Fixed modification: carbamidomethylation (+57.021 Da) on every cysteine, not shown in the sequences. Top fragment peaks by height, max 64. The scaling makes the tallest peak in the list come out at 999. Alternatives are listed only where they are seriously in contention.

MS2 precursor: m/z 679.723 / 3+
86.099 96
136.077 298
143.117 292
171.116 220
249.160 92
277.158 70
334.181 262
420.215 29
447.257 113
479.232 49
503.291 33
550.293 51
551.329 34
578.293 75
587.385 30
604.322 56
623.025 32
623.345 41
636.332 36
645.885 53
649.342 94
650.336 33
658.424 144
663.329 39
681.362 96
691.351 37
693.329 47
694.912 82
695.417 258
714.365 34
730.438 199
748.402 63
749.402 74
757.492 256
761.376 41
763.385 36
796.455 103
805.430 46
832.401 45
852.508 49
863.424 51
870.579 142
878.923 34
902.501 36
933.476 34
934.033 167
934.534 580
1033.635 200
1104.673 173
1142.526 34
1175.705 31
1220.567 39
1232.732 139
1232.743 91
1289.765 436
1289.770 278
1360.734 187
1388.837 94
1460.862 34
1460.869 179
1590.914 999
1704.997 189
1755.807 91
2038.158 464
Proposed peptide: AVYLMAVGGAAYLVAQAIKK (near certain)
Mods: none; Chemical formula: C95H157N23O24S; Theoretical neutral mass: 2036.1493 Da; Share of listed intensity explained: 57%; Bond coverage: 14 of 19; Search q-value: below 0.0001
Fragment annotation: {"y16": 1590.914, "y13": 1289.765, "imm. Y": 136.077, "a2": 143.117, "b3": 334.181, "y7": 757.492, "b2": 171.116, "y9": 1033.635, "y15²⁺": 730.438, "y10": 1104.673, "y18²⁺": 934.033, "y6": 658.424, "y8": 870.579, "y12": 1232.732, "b4": 447.257, "imm. L/I": 86.099, "y14": 1388.837, "b6": 649.342, "y14²⁺": 694.912, "b5": 578.293, "b7": 748.402, "int(YLMA)": 479.232, "y17²⁺": 852.508, "b8": 805.430, "b10": 933.476, "y18³⁺": 623.025, "y11": 1175.705, "y5": 587.385}

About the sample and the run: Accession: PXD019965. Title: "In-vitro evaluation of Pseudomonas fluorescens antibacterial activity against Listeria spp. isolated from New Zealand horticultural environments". The origin of the sample is Pseudomonas fluorescens. Recorded for this sample: material: cells; medium: BHI broth; time: 24 h growth; extract: whole-cell lysate, tryptic digest. Protease used: trypsin. The instrument used was TripleTOF 6600.